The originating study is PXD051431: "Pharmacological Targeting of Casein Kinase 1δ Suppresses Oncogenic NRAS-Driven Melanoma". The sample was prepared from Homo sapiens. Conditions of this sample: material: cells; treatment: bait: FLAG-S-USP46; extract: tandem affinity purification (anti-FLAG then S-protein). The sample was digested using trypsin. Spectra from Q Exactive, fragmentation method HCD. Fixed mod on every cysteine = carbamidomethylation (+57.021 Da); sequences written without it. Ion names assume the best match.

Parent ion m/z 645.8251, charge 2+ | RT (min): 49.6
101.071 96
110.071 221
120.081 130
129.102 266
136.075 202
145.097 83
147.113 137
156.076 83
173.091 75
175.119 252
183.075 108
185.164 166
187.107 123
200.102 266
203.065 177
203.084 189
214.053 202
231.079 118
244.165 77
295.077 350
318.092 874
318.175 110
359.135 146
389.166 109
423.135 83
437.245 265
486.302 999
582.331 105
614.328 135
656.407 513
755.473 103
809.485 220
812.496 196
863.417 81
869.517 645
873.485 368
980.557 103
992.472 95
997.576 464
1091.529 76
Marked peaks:
mz,ion
175.12,y1 +R
992.47,y8
1091.53,y9 +V
200.10,b2 +AQ
183.08,b2-NH3
101.07,immonium Q
Top candidate: AQVDEVVDIM[+15.9949]R
Est. probability: 0.30
Precursor neutral mass: 1289.636 Da